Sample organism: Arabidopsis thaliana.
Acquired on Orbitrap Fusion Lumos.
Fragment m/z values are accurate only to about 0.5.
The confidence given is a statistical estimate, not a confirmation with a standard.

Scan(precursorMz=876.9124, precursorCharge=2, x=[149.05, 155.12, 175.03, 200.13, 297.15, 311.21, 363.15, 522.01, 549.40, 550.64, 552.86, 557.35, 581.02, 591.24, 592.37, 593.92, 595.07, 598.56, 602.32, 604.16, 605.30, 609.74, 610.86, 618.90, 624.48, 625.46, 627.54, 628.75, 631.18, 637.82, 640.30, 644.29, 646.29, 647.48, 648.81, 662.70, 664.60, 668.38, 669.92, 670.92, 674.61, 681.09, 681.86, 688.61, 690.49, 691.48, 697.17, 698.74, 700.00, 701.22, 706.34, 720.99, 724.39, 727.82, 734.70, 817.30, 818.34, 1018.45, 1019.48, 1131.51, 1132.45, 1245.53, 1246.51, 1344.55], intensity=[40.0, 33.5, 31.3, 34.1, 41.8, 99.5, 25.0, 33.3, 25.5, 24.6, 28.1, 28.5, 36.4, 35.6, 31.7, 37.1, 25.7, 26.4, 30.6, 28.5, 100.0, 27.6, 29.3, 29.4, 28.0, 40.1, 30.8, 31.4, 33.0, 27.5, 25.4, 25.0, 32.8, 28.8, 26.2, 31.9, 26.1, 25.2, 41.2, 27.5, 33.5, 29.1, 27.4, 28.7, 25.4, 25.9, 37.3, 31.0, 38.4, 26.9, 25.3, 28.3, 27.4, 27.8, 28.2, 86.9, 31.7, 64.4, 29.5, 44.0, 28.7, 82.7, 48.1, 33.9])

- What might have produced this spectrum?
  NLT[Phospho]VNLSNPDLESTR [confident, 99%]

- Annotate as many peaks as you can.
  175.03 y(1) | 200.13 a(2) | 311.21 b(3)-H3PO4 | 363.15 y(3) | 557.35 y(10)-H2O^2 | 604.16 b(5)-H2O | 605.30 y(5) | 724.39 b(7)-H3PO4 | 817.30 y(7) | 818.34 y(7) 13C | 1018.45 y(9) | 1019.48 y(9) 13C | 1131.51 y(10) | 1132.45 y(10) 13C | 1245.53 y(11) | 1246.51 y(11) 13C | 1344.55 y(12)

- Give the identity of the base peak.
  m/z 605.30 is identified as y(5), representing the last 5 residues (LESTR), charge 1+.

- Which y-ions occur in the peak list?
  y1, y3, y5, y7, y9, y10, y11 and y12.